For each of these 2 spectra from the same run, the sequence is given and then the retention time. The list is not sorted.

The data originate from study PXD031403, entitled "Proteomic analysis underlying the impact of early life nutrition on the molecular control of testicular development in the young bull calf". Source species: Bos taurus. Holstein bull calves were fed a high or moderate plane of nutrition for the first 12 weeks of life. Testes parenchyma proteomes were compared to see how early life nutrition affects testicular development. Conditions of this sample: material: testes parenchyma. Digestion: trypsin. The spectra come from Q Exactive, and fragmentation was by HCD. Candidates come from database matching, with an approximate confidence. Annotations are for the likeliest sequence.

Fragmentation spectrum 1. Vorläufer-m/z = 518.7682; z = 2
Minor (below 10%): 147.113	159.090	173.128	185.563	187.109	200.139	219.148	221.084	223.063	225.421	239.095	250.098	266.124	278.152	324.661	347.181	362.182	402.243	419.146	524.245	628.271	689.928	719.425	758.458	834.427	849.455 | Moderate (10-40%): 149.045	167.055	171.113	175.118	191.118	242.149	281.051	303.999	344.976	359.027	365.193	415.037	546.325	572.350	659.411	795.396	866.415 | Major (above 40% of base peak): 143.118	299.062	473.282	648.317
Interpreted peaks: y1 +K (147.11), y2 +M (278.15), y5 +PSW (648.32), y5++ (324.66), y6 +F (795.40), y7 +A (866.42), b2 +GL (171.11), b3 +A (242.15), a2 (143.12), imm. W (159.09)
Sequence: GLAFPSWMK
Estimated confidence: 98%
Close rivals: none
Recorded at 89.6 min

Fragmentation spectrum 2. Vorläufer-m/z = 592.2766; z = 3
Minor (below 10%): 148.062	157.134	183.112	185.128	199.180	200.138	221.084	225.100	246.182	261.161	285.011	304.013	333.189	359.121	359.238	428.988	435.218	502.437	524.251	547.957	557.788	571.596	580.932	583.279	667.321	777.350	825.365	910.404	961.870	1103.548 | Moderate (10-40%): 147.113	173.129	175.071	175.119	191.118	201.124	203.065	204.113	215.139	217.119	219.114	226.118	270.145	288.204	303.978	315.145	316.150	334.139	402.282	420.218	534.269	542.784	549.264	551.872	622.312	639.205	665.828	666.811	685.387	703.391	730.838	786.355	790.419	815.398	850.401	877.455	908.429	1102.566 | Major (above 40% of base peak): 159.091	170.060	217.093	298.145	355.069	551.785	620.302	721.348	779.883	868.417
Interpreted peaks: y1 +K (147.11), y2 +V (246.18), y3 +R (402.28), y5 +WD (703.39), y6 +S (790.42), y7 +S (877.46), y9 +PQ (1102.57), y9++ (551.79), y11++ +DD (666.81), y12++ +Q (730.84), b2 +WQ (315.15), y5-H2O (685.39), y9-H2O++ (542.78), y13-NH3++ (786.36), int. QDD (359.12), imm. W (159.09)
Sequence: WQQDDPQSSWDRVK
Estimated confidence: 99%
Close rivals: none
Recorded at 46.2 min